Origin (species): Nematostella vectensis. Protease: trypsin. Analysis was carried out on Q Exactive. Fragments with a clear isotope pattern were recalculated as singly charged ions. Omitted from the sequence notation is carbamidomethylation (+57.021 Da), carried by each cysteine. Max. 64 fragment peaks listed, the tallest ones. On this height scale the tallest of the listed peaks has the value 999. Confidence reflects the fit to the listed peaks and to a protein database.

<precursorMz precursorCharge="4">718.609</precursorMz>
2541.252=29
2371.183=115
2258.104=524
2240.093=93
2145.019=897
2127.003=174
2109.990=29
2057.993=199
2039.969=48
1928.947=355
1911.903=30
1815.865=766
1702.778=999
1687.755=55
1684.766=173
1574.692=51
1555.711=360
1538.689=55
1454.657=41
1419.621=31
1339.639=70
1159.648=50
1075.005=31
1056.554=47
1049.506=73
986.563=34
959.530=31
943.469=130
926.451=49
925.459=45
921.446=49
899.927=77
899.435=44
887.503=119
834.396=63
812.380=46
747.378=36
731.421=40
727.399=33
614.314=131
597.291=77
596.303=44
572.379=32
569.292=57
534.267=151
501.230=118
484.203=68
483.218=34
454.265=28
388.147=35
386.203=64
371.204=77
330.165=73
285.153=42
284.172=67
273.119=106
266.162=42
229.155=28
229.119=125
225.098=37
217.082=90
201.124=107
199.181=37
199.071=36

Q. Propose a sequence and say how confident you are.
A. IDTGNLLSELLFTDRDFSSNVYSHK
Confidence: very high, 99%
Competing matches: none

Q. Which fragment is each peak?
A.
m/z 1702.778: y14
m/z 2145.019: y18
m/z 1815.865: y15
m/z 2258.104: y19
m/z 1555.711: y13
m/z 1928.947: y16
m/z 2057.993: y17
m/z 2127.003: y18-H2O
m/z 1684.766: y14-H2O
m/z 534.267: y4
m/z 614.314: b6
m/z 943.469: b9
m/z 229.119: b2
m/z 501.230: b5
m/z 2371.183: y20
m/z 201.124: a2
m/z 273.119: internal TGN
m/z 2240.093: y19-H2O
m/z 217.082: internal DT
m/z 597.291: b6-NH3
m/z 371.204: y3
m/z 899.927: y15-NH3++
m/z 330.165: b3
m/z 1339.639: y11
m/z 484.203: b5-NH3
m/z 284.172: y2
m/z 386.203: internal TGNL
m/z 1538.689: y13-NH3
m/z 926.451: b9-NH3
m/z 921.446: y8
m/z 2039.969: y17-H2O
m/z 1056.554: b10
m/z 925.459: b9-H2O
m/z 899.435: y15-H2O++
m/z 596.303: b6-H2O
m/z 266.162: y2-H2O
m/z 285.153: internal GNL
m/z 1454.657: y12
m/z 225.098: internal SH
m/z 199.071: internal DT-H2O
m/z 747.378: y6
m/z 388.147: internal DTGN
m/z 483.218: b5-H2O
m/z 727.399: b7

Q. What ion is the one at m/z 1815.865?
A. mz=1815.865; ion=y15; description=the last 15 residues (LFTDRDFSSNVYSHK), charge 1+

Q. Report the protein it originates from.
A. Lysozyme (NEMVEDRAFT_v1g242590, A7S3F3), residues 40 to 64.